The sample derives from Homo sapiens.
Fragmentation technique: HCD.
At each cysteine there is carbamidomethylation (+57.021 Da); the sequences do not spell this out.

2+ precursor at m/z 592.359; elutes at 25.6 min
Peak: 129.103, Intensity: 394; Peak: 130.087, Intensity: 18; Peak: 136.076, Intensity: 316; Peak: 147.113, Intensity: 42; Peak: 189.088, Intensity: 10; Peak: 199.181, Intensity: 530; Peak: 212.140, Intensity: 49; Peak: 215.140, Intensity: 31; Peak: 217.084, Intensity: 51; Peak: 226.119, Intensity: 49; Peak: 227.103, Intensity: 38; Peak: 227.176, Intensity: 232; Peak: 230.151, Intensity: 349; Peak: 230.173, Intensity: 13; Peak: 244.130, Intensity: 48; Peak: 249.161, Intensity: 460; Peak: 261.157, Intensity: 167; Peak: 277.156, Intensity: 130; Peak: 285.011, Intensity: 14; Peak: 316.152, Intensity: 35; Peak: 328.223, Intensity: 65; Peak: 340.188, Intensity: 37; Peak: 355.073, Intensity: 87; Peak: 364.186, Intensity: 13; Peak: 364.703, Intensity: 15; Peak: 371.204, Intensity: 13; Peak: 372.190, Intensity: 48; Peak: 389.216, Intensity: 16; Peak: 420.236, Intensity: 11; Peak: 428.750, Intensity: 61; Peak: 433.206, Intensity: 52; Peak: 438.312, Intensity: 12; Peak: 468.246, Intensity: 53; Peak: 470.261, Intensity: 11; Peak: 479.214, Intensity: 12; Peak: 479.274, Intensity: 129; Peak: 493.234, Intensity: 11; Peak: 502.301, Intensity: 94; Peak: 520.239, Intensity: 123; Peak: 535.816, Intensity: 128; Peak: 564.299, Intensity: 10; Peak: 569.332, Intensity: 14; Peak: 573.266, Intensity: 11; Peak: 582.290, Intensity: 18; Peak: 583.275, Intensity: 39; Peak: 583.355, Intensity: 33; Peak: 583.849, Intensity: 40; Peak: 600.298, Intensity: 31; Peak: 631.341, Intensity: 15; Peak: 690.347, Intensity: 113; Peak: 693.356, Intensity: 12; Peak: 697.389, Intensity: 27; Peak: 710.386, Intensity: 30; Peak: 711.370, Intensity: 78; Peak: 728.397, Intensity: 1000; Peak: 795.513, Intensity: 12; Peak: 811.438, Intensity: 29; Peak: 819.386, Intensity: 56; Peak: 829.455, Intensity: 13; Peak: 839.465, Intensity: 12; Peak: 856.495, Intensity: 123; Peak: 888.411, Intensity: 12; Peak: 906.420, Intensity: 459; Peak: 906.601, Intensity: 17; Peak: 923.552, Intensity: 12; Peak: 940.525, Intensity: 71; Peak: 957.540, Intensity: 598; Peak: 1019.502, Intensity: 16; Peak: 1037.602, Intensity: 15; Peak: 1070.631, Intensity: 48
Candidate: IITKPELQNK
Confidence: near certain, 99%
Modifications: none
Molecular formula: C53H94N14O16
Theoretical neutral mass: 1182.6972 Da
Matched intensity: 66%
Measured neutral mass: 1182.703 Da
Matched peaks:
y_1-H2O	129.10
y_1-NH3	130.09
y_1	147.11
a_2	199.18
int(TK-H2O)	212.14
int(IT)	215.14
int(PE)	227.10
b_2	227.18
int(TK)	230.15
y_2-NH3	244.13
y_2	261.16
b_3	328.22
int(PEL)	340.19
y_6(2+)	364.70
y_3-H2O	371.20
y_3-NH3	372.19
y_3	389.22
y_7-NH3(2+)	420.24
y_7(2+)	428.75
b_4-H2O	438.31
int(PELQ)	468.25
y_8(2+)	479.27
y_4	502.30
y_9(2+)	535.82
int(PELQN)	582.29
p-H2O(2+)	583.36
p-NH3(2+)	583.85
y_5	631.34
y_6-H2O	710.39
y_6-NH3	711.37
y_6	728.40
y_7-NH3	839.47
y_7	856.50
b_8	923.55
y_8	957.54
b_9	1037.60
y_9	1070.63